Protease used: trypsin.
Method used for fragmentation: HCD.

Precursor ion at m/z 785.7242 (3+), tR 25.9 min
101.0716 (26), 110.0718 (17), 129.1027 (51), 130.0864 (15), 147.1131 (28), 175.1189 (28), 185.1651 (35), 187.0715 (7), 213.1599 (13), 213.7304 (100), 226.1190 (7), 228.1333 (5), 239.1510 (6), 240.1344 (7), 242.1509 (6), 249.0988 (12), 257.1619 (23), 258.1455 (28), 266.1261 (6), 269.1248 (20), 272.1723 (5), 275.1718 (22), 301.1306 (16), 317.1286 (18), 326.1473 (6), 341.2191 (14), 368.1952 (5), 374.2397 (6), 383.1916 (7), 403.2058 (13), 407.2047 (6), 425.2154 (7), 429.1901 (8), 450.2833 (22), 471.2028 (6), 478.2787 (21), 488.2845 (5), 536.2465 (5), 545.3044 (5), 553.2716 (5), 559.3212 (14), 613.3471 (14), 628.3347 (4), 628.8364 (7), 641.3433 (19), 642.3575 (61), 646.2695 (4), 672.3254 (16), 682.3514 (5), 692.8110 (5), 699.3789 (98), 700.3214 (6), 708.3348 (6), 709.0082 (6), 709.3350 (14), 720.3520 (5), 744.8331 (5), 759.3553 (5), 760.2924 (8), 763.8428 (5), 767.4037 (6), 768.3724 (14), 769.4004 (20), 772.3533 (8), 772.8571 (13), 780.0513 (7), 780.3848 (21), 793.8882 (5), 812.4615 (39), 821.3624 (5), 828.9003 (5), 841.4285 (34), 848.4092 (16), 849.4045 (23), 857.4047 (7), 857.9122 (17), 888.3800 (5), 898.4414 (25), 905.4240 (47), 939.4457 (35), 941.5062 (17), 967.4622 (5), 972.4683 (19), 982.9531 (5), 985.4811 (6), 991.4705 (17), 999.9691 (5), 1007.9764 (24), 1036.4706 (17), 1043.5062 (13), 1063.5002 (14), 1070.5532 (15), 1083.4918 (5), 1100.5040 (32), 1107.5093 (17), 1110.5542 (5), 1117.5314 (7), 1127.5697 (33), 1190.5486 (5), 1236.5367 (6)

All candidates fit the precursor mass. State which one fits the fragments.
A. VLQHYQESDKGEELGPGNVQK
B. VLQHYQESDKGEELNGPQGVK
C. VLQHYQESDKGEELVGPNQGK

A
b and y ions matched in the spectrum: 28 for A, 21 for B and 21 for C.

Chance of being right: 99%
Assignments: y7 699.3789, y6 642.3575, y1-H2O 129.1027, y8 812.4615, a2 185.1651, y17++ 939.4457, y11 1127.5697, b9 1100.5040, y1 147.1131, y2-NH3 258.1455, imm. Q 101.0716, b7 898.4414, y18++ 1007.9764, y16-NH3++ 849.4045, y2-H2O 257.1619, a4 450.2833, y2 275.1718, b4 478.2787, b6 769.4004, internal-PGN 269.1248, b5 641.3433, y16++ 857.9122, imm. H 110.0718, y9 941.5062, b18++ 991.4705, internal-HY 301.1306, b15-H2O++ 848.4092, y18+++ 672.3254, y1-NH3 130.0864, y10 1070.5532, y19-NH3++ 1063.5002, b3 341.2191, a5 613.3471, b13++ 13C 772.8571, b2 213.1599, b13++ 772.3533, internal-QHY 429.1901, prec-NH3+++ 780.0513, b15++ 857.4047, internal-GE 187.0715, internal-QH 266.1261, b8 985.4811, internal-GPGN 326.1473, internal-LQ 242.1509, y3 374.2397, y7-NH3 682.3514, b18-NH3++ 982.9531, y14-H2O++ 720.3520, b14++ 828.9003, y5 545.3044, y4 488.2845, b13-NH3++ 763.8428, y11-NH3 1110.5542, b8-H2O 967.4622, internal-VQ 228.1333, internal-PGNV 368.1952, y15++ 793.8882, y12++ 628.3347
Another precursor seems to contribute: MGQM(ox)AM(ox)GGAMGINNR/2 at m/z 785.83, with y1 175.1189, b3 317.1286, y3 403.2058, y10 1036.4706, y11 1107.5093